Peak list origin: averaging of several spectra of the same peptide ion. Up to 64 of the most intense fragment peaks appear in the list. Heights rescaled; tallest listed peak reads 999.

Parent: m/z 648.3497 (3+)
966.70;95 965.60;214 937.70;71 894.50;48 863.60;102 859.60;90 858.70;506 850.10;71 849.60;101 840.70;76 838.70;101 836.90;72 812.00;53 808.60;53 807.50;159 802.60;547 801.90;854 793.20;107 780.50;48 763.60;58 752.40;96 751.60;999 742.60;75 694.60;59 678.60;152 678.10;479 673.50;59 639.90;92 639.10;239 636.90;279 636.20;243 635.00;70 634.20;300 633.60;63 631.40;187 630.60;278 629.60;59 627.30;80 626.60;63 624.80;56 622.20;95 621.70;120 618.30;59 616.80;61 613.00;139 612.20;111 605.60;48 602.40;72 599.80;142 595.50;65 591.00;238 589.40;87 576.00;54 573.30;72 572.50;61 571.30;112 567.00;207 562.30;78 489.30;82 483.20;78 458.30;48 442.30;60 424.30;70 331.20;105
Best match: AGVLTFSSGNHAQAIALSAK
Conf.: secure
Calculated mass: 1942.0272 Da
Marked peaks:
ion	m/z
y15 2+	751.60
y16 2+	801.90
y17 2+	858.70
y14 2+	678.10
y13 2+	634.20
b13 2+	636.20
y12 2+	591.00
b6-H2O	571.30
b18 2+	863.60
b6	589.40
y5	489.30
y11 2+	562.30
y6	602.40
b5-H2O	424.30
b5	442.30
y7	673.50

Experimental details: In terms of species, the sample is from Schizosaccharomyces pombe. Fragmentation: CID. Fragments were measured at unit resolution, so match them within 0.5 m/z.